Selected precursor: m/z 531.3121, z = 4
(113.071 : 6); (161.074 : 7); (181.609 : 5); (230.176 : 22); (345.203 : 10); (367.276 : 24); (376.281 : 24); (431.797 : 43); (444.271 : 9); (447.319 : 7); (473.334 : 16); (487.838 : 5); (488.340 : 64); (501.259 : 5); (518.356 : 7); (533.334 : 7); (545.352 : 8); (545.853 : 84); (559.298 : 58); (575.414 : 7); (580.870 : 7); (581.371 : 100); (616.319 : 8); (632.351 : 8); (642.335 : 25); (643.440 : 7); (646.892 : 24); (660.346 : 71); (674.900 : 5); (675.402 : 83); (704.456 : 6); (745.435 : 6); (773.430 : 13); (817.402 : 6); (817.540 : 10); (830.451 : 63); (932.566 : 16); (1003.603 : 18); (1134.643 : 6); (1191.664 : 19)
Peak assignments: 376.281 y1 | 367.276 y2++ | 431.797 y3++ | 488.340 y4++ | 545.853 y5++ | 581.371 y6++ | 646.892 y7++ | 675.402 y8++ | 345.203 b1 | 444.271 b2 | 559.298 b3 | 660.346 b4 | 773.430 b5 | 830.451 b6 | 642.335 b4-H2O | 632.351 a4 | 745.435 a5
Potential peptides:
- [+229.1629]-DVDTLGMADIEK[+229.1629]K[+229.1629], firm
Modifications: a TMT 6/10/11-plex tag on the N-terminus, a TMT 6/10/11-plex tag on K12 and a TMT 6/10/11-plex tag on K13
Formula: C84[13C]12H163N18[15N]3O29S
Matched intensity: 77%
Bond coverage: 12 of 12
Order taken from the database: none

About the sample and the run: In terms of species, the sample is from Escherichia coli. Sample conditions: strain: DH5-alpha; material: cell lysate digest; medium: LB broth. Peptides were generated by digestion with trypsin. Fragmentation by HCD; spectra measured on Orbitrap Fusion.